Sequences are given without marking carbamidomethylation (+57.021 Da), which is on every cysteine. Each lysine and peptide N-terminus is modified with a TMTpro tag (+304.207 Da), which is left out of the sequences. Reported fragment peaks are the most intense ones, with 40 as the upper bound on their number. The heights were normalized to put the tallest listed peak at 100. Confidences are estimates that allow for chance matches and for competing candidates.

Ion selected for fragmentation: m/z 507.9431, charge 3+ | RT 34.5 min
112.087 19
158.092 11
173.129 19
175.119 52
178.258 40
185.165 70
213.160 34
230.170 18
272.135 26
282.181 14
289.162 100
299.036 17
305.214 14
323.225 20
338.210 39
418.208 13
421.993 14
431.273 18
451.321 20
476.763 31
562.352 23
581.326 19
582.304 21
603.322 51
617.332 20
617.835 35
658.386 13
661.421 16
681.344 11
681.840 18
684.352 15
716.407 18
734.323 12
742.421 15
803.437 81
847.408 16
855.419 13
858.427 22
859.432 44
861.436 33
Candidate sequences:
1. RVDIGCLDNR 0.90
Mods: only the fixed ones; Chemical formula: C56[13C]7H109N19[15N]2O20S; Calculated mass: 1520.8054 Da; Precursor error: +1.4 ppm
What each peak is: 112.09 (immonium R-NH3), 158.09 (y1-NH3), 175.12 (y1), 272.14 (y2-NH3), 289.16 (y2), 305.21 (cleaved tag), 338.21 (b3²⁺), 617.33 (b8²⁺), 658.39 (b3-NH3), 734.32 (y6), 847.41 (y7)

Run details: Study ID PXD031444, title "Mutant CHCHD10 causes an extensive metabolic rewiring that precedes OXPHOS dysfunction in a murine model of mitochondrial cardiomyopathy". Sample from Mus musculus. Digestion was done with trypsin. For these measurements the instrument was Orbitrap Fusion Lumos and fragmentation was done by HCD.